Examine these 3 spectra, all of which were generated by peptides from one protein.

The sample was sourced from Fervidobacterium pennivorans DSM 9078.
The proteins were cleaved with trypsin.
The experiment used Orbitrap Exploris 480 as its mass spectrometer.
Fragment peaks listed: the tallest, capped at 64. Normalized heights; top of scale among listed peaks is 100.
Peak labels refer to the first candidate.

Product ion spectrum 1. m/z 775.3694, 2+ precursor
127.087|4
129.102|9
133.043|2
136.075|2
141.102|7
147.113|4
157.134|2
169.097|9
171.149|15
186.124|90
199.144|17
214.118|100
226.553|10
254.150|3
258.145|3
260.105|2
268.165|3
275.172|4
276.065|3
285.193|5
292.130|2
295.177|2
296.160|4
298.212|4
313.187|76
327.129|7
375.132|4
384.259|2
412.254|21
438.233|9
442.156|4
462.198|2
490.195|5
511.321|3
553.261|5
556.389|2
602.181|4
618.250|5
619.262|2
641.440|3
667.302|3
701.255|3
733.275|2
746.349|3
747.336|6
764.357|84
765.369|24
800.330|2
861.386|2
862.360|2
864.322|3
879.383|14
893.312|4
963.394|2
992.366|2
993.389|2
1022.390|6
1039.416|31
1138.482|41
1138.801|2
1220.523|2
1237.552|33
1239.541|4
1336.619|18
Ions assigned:
mz,ion
147.113,y1+ +K
275.172,y2+ +Q
438.233,y3+ +Y
553.261,y4+ +D
667.302,y5+ +N
764.357,y6+ +P
879.383,y7+ +D
1039.416,y8+ +C(+57.02)
1138.482,y9+ +V
1237.552,y10+ +V
1336.619,y11+ +V
214.118,b2+ +NV
313.187,b3+ +V
412.254,b4+ +V
511.321,b5+ +V
129.102,y1-H2O+
258.145,y2-NH3+
746.349,y6-H2O+
747.336,y6-NH3+
862.360,y7-NH3+
1022.390,y8-NH3+
1220.523,y10-NH3+
295.177,b3-H2O+
296.160,b3-NH3+
186.124,a2+
285.193,a3+
384.259,a4+
171.149,VV-CO internal
199.144,VV internal
260.105,VC(+57.02) internal
276.065,C(+57.02)D internal
292.130,YQ internal
298.212,VVV internal
327.129,DPN internal
375.132,VC(+57.02)D internal
442.156,DPND internal
490.195,PNDY internal
618.250,PNDYQ internal
133.043,C(cam) immonium
136.075,Y immonium
Rank 1: NVVVVC(+57.02)DPNDYQK
Reliability: firm

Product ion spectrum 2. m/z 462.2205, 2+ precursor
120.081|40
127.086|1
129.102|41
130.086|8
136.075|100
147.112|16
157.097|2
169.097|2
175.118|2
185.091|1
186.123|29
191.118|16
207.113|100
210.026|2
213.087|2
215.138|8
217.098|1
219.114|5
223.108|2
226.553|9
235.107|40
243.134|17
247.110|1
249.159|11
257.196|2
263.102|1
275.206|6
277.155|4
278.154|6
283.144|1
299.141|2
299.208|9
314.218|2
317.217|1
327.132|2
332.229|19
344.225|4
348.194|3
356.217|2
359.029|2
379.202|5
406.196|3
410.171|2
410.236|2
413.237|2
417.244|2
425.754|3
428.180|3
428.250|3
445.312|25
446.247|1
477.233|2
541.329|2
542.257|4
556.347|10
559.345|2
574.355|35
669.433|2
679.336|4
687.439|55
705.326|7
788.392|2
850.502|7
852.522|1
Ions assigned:
mz,ion
147.112,y1+ +K
278.154,y2+ +M
379.202,y3+ +T
542.257,y4+ +Y
705.326,y5+ +Y
219.114,b2+ +AF
129.102,y1-H2O+
130.086,y1-NH3+
191.118,a2+
410.171,YYT-H2O internal
428.180,YYT internal
120.081,F immonium
136.075,Y immonium
Rank 1: AFYYTMK
Reliability: firm

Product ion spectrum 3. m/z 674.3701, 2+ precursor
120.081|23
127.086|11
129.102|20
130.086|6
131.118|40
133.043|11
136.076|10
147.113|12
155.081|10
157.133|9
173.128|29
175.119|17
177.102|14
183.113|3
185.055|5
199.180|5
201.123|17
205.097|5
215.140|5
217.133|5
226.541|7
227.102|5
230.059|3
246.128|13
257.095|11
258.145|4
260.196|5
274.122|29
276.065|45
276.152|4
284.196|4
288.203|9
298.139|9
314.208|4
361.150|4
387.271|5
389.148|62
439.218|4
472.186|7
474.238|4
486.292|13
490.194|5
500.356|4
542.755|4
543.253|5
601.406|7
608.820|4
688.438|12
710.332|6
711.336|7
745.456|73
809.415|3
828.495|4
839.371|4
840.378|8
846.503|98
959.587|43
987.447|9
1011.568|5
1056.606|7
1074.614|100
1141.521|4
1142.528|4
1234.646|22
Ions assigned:
mz,ion
175.119,y1+ +R
288.203,y2+ +L
387.271,y3+ +V
500.356,y4+ +L
601.406,y5+ +T
688.438,y6+ +S
745.456,y7+ +G
846.503,y8+ +T
959.587,y9+ +L
1074.614,y10+ +D
1234.646,y11+ +C(+57.02)
274.122,b2+ +IC(+57.02)
389.148,b3+ +D
828.495,y8-H2O+
1056.606,y10-H2O+
608.820,y11-H2O++
246.128,a2+
361.150,a3+
215.140,LT internal
276.065,C(+57.02)D internal
314.208,TLV internal
490.194,C(+57.02)DLT internal
133.043,C(cam) immonium
Rank 1: IC(+57.02)DLTGSTLVLR
Reliability: firm

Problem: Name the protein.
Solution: AICAR transformylase/IMP cyclohydrolase PurH (Ferpe_1480, H9UDF6).

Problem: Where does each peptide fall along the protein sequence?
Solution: NVVVVCDPNDYQK (140-152), AFYYTMK (175-181), ICDLTGSTLVLR (272-283).

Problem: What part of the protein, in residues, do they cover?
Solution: The peptides cover 32 of the 432 residues, i.e. 7%.